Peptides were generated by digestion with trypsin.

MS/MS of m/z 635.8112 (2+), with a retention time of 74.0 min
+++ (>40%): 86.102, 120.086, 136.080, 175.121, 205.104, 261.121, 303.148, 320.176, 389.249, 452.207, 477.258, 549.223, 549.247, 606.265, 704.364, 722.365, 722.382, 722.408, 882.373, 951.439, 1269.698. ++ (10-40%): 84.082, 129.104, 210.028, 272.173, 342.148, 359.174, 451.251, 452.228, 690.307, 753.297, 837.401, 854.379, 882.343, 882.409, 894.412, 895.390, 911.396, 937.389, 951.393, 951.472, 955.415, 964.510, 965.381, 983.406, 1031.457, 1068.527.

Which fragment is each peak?
175.121 is y1 | 389.249 is y3 | 722.382 is y6 | 837.401 is y7 | 951.439 is y9 | 320.176 is b2 | 549.247 is b5 | 606.265 is b6 | 882.373 is b8 | 983.406 is b9 | 704.364 is y6-H2O | 303.148 is b2-NH3 | 854.379 is a8

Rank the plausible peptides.
YRGGN(deam)GFETLR (confident)

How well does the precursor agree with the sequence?
The m/z should be 635.8124 in theory, so the error is -1.8 ppm.

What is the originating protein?
Hydantoinase B/oxoprolinase family protein (HG562_03450, A0AAE7TSL7, Helicobacter pylori), residues 501 to 511; it is shared, with other genes numbering 32.

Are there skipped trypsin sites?
Missed sites: 1, after R2.

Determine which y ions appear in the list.
y1, y3, y6, y7 and y9.